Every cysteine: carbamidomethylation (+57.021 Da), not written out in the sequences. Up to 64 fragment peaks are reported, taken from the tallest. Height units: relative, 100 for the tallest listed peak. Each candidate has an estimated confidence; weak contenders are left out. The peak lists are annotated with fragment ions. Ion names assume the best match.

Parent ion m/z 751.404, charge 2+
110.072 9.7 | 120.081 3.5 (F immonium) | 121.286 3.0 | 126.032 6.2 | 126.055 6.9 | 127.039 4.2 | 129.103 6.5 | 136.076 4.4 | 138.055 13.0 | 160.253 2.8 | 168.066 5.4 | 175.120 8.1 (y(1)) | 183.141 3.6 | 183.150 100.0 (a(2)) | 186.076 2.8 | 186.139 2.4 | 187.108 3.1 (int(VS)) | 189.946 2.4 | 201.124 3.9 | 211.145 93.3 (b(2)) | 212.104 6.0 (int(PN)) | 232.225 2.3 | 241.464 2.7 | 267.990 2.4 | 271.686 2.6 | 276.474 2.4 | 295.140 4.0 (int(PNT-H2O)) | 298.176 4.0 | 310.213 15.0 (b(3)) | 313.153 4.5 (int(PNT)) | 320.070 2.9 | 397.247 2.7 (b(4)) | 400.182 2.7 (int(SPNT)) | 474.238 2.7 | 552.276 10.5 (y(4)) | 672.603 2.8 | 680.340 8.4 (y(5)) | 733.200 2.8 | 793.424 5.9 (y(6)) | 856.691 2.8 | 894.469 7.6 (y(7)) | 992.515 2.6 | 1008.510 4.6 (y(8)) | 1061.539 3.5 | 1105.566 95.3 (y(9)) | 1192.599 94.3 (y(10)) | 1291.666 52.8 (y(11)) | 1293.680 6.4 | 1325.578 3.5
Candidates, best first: {"PLVSPNTIQTFER": "99%"}
Formula: C67H108N18O21
Intensity explained: 81%
Bond coverage: 9 of 12
Protein's organism: Exaiptasia diaphana
Peptide ends: one end was not made by the enzyme
Residues the ladder does not order: P1-L2, T10-E12

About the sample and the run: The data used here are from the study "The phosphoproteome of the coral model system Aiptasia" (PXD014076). Species sampled: Exaiptasia diaphana. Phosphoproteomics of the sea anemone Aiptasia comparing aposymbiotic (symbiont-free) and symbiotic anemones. Sample conditions: material: whole anemones; extract: TiO2 phosphopeptide enrichment after high pH fractionation. The digest was prepared with trypsin. The software merged each recognised isotope cluster into one peak at charge 1.